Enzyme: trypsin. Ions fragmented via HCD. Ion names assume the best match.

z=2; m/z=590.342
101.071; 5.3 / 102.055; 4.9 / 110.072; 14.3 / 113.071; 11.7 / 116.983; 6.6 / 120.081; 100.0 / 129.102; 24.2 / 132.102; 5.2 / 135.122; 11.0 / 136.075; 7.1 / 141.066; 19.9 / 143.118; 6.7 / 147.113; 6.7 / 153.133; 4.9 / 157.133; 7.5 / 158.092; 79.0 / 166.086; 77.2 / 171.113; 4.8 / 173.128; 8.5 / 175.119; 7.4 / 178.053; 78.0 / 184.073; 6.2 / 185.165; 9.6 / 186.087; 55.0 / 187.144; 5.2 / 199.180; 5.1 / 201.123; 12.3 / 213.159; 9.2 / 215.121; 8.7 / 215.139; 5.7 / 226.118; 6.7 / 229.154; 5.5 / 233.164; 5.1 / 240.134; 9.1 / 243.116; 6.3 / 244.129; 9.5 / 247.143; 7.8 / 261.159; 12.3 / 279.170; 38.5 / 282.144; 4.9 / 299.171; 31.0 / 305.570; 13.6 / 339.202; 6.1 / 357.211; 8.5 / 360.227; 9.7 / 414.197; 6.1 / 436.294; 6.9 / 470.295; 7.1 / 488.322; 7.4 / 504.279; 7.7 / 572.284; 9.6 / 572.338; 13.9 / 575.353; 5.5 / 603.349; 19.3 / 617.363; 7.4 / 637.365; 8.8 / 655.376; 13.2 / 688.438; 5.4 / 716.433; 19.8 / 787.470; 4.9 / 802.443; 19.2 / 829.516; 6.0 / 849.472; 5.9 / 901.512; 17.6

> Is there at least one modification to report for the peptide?
No reportable modification.

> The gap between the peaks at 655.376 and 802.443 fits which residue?
Subtraction gives 147.067, which matches the residue mass of phenylalanine (F) (147.068).

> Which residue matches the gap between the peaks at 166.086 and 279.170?
gap=113.084; residue=leucine or isoleucine (L/I); residue mass=113.084

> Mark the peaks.
y1 166.086
y2 279.170
b2 186.087
b3 299.171
b4 414.197
b6 655.376
b7 802.443
b8 901.512
y2-H2O 261.159
y3-H2O 360.227
b3-NH3 282.144
b6-H2O 637.365
a2 158.092
internal VL-CO 185.165
internal VL 213.159
internal DK 244.129
internal FV 247.143
internal IDK 357.211
internal IDKL 470.295
internal KLFV 488.322
internal DKLF 504.279
F immonium 120.081

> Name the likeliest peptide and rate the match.
NAIDKLFVLF
Confidence: confident

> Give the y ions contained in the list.
y1 and y2.